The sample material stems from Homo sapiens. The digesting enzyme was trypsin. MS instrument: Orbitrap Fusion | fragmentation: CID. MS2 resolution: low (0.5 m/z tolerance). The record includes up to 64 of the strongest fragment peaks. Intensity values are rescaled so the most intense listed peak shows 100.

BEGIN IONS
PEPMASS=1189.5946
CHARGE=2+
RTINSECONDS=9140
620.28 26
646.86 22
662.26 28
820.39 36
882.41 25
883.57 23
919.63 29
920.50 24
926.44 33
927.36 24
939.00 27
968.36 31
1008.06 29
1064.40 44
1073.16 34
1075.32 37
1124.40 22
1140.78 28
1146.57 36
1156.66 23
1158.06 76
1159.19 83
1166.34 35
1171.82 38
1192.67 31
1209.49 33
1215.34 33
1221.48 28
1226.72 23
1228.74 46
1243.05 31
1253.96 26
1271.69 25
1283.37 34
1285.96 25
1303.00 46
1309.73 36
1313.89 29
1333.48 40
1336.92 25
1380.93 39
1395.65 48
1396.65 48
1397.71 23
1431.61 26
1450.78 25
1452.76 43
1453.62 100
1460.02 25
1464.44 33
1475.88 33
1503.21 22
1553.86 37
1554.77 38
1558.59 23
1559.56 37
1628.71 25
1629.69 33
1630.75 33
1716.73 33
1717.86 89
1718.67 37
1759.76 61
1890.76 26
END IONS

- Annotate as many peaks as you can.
  y3 +MIK[TMT6plex] = 620.28, y5 +AE = 820.39, y6 +V = 919.63, y10 = 1395.65, y11 +G = 1452.76, y12 +T = 1553.86, y13 +Y = 1716.73, b4 = 662.26, b6 +YT = 926.44, b9 +GPE = 1209.49, b12 +SYV = 1558.59, b13 +A = 1629.69, a11 = 1431.61, b6 iso1 = 927.36, y10 iso1 = 1396.65, y12 iso1 = 1554.77, b13 iso1 = 1630.75

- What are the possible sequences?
  [TMT6plex]-DSTEYTGPESYVAEMIK[TMT6plex], very high

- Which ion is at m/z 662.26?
  It is b4 at m/z 662.26: the first 4 residues (DSTE), charge 1+.

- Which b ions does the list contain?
  b4, b6, b9, b12 and b13.

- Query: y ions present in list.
  y3, y5, y6, y10, y11, y12 and y13.